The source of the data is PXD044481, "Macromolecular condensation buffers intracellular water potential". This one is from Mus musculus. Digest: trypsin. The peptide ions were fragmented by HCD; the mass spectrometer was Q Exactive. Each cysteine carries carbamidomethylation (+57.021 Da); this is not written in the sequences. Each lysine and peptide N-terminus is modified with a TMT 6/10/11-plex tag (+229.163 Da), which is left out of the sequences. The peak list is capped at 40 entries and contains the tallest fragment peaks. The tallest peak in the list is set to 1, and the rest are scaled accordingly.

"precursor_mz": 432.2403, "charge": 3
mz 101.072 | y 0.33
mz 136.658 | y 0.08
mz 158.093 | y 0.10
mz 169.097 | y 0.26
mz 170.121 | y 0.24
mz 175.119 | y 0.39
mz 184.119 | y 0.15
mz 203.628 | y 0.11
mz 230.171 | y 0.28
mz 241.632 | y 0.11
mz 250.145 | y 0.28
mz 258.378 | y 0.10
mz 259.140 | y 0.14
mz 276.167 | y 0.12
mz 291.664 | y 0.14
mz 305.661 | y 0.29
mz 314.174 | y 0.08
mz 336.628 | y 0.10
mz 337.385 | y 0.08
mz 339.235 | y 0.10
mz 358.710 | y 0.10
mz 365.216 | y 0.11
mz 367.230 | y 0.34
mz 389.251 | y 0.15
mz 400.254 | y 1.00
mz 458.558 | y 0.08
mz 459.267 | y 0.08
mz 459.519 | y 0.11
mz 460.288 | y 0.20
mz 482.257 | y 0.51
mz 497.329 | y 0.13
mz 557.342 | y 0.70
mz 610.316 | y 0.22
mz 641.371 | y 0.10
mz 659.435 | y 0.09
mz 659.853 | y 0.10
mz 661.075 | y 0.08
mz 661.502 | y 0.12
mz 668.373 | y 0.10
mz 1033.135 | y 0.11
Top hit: HDQQPAITR, probability 0.99
Theoretical neutral mass: 1293.6992 Da
Mass error: -0.1 ppm
Matched intensity: 57%
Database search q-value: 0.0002
Precursor neutral mass: 1293.699 Da
Order not fixed by the main ion series: none
Fragment ions: 101.072 -> imm. Q, 158.093 -> y1-NH3, 169.097 -> internal PA, 175.119 -> y1, 184.119 -> b1++, 230.171 -> whole tag, 241.632 -> b2++, 259.140 -> y2-NH3, 276.167 -> y2, 305.661 -> b3++, 339.235 -> a1, 367.230 -> b1, 389.251 -> y3, 460.288 -> y4, 482.257 -> b2, 557.342 -> y5, 610.316 -> b3, 668.373 -> y6-NH3